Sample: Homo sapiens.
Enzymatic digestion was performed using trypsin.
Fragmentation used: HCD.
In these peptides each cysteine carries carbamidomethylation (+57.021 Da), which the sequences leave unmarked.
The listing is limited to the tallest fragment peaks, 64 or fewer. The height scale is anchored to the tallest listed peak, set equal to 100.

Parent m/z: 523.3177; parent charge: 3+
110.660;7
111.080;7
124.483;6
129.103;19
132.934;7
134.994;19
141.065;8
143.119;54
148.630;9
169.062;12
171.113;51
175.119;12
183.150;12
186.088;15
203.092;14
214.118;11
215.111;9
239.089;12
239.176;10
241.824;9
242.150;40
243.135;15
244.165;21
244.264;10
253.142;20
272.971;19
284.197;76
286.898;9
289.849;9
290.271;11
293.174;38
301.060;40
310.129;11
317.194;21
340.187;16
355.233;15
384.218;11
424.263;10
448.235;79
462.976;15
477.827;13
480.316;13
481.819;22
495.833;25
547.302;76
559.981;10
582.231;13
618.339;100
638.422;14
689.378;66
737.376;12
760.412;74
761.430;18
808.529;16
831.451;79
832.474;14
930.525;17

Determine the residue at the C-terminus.
It is arginine (R).

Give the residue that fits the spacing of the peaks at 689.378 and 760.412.
The peaks are 71.034 apart, matching alanine (A) with residue mass 71.037.

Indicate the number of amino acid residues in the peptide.
It contains 17 residues.

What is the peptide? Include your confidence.
GLLLGLAVAAAAVMAAR [secure, 99%]

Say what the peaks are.
143.119 a2, 171.113 b2, 175.119 y1, 214.118 internal AAA, 242.150 internal GLA, 284.197 b3, 317.194 y3, 355.233 internal LGLA, 448.235 y4, 547.302 y5, 618.339 y6, 638.422 b7, 689.378 y7, 760.412 y8, 808.529 b9, 831.451 y9, 930.525 y10

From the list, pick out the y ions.
y1, y3, y4, y5, y6, y7, y8, y9 and y10.

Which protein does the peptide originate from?
Neuferricin (CYB5D2, Q8WUJ1), residues 8 to 24.

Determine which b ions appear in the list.
b2, b3, b7 and b9.